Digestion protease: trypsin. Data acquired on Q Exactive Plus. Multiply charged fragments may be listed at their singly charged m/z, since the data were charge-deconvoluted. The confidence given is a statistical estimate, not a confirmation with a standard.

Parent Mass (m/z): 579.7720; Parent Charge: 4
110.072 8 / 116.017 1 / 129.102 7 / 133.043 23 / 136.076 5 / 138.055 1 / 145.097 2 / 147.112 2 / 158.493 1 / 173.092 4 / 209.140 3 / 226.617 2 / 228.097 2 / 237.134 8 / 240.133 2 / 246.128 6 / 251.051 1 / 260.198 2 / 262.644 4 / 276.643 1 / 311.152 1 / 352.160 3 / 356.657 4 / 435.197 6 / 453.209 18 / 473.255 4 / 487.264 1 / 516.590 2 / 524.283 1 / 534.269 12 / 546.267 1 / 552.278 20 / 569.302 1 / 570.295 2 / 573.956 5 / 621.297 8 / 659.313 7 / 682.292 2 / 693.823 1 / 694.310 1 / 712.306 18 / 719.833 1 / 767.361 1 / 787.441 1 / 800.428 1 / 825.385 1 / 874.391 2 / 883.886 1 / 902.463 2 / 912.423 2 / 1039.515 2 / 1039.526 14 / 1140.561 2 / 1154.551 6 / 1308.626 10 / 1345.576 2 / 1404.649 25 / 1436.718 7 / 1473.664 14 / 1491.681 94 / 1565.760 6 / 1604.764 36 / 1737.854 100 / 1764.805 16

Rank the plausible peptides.
HVDTVC(+57.02)ISSYDHDNQRELK (prob. 99%)

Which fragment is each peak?
m/z 147.112: y1
m/z 260.198: y2
m/z 787.441: y6
m/z 902.463: y7
m/z 1039.526: y8
m/z 1154.551: y9
m/z 659.313: y10²⁺
m/z 1404.649: y11
m/z 1491.681: y12
m/z 1604.764: y13
m/z 1764.805: y14
m/z 237.134: b2
m/z 352.160: b3
m/z 453.209: b4
m/z 552.278: b5
m/z 276.643: b5²⁺
m/z 712.306: b6
m/z 356.657: b6²⁺
m/z 825.385: b7
m/z 912.423: b8
m/z 129.102: y1-H2O
m/z 693.823: y11-H2O²⁺
m/z 1473.664: y12-H2O
m/z 874.391: y14-NH3²⁺
m/z 435.197: b4-H2O
m/z 534.269: b5-H2O
m/z 209.140: a2
m/z 524.283: a5
m/z 110.072: Imm-H
m/z 133.043: Imm-C(cam)
m/z 136.076: Imm-Y

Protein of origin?
Xanthine-guanine phosphoribosyltransferase (gpt, P0A9M6), residues 54 to 72.

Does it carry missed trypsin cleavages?
The sequence shows 1: after R16.

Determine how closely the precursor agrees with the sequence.
Calculation gives m/z 579.7723, hence an error of -0.5 ppm.

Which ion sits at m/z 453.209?
m/z 453.209 is identified as b4, representing the first 4 residues (HVDT), charge 1+.